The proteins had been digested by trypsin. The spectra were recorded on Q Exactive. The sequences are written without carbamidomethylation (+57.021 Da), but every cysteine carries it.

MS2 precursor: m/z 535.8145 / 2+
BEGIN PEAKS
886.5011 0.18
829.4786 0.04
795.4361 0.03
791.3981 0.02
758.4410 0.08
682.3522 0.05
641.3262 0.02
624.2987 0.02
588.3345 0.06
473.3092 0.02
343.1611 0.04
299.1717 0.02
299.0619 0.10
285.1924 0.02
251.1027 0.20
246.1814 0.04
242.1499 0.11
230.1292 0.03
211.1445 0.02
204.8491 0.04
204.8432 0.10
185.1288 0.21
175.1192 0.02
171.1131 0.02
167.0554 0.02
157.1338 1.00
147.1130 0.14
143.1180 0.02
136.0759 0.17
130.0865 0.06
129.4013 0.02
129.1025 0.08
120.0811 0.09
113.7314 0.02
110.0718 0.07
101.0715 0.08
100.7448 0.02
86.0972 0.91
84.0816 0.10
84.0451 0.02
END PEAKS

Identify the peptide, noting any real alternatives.
AIGAGIDNLVK
Probability correct: 99%
Lower-ranked matches: none in contention

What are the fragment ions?
a2 157.1338; imm(L/I) 86.0972; b2 185.1288; y9 886.5011; y1 147.1130; b3 242.1499; imm(K-NH3) 84.0816; y1-H2O 129.1025; y7 758.4410; y1-NH3 130.0865; y5 588.3345; y2 246.1814; internal-IDN 343.1611; y8 829.4786; internal-IGAG 299.1717; y4 473.3092; internal-IG-CO 143.1180; internal-IG 171.1131